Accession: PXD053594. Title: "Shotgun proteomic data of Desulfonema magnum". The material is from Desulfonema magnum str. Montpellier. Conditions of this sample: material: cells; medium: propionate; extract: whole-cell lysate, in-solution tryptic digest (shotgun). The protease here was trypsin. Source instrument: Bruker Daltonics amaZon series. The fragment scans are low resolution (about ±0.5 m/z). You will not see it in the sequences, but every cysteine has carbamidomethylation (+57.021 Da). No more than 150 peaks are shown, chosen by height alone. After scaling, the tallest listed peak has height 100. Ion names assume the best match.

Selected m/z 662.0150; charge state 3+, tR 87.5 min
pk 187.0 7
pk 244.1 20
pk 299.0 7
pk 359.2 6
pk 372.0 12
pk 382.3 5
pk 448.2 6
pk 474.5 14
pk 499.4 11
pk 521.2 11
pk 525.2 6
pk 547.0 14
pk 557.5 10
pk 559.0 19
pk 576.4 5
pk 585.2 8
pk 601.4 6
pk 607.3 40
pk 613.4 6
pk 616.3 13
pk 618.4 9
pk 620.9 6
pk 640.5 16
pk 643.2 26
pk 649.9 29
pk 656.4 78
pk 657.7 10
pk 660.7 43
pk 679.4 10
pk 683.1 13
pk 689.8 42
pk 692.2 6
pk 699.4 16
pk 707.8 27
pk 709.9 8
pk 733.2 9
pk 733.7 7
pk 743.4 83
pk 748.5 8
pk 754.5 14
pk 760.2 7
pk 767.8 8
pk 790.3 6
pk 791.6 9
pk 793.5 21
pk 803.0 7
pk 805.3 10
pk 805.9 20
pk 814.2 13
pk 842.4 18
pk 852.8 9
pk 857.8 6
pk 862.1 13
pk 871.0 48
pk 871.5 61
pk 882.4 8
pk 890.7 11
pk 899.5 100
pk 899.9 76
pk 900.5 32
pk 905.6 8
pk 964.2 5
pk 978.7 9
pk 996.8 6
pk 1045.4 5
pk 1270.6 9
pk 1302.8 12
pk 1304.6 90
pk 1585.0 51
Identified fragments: 244.1 y2 +PK, 607.3 y5 +SYI, 754.5 y6 +F, 996.8 y8 +KN, 620.9 y10²⁺ +ED, 707.8 y12²⁺ +SS, 743.4 y13²⁺ +A, 1585.0 y14 +V, 842.4 y15²⁺ +V, 899.5 y16²⁺ +N, 187.0 b2 +SV, 499.4 b5 +NVV, 559.0 b11²⁺, 616.3 b12²⁺ +N, 689.8 b13²⁺ +F, 733.2 b14²⁺ +S, 814.2 b15²⁺ +Y, 871.0 b16²⁺ +I, 382.3 b4-H2O, 640.5 b7-NH3, 805.3 b15-H2O²⁺, 862.1 b16-H2O²⁺, 656.4 prec-H2O³⁺
Peptide call: SVNVVASSEDKNFSYIPK, 99%
Modifications: none
Elemental formula: C88H138N22O30
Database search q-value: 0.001
Measured neutral mass: 1983.023 Da
Residues whose order the peaks leave open: S1-V2, E9-D10, P17-K18